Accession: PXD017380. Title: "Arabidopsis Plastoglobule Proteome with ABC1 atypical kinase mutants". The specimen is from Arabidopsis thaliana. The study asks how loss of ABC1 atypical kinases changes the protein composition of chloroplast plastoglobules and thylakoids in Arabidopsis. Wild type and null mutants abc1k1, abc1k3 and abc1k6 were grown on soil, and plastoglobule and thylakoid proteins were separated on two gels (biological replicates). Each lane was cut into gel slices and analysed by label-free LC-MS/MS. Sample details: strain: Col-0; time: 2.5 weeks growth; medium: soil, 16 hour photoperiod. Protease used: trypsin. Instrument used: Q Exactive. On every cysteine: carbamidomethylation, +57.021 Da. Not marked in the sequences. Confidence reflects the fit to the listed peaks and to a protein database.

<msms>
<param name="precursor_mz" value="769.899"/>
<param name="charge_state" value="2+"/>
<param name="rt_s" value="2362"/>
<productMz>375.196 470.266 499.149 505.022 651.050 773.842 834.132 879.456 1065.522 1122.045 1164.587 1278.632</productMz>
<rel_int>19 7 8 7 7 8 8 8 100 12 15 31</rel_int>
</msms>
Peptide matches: {"FLNVSSNTLDFPGK": "60%", "anything else": "40%"}
Identified fragments: y10 (1065.522); y12 (1278.632); b3 (375.196); y11 (1164.587)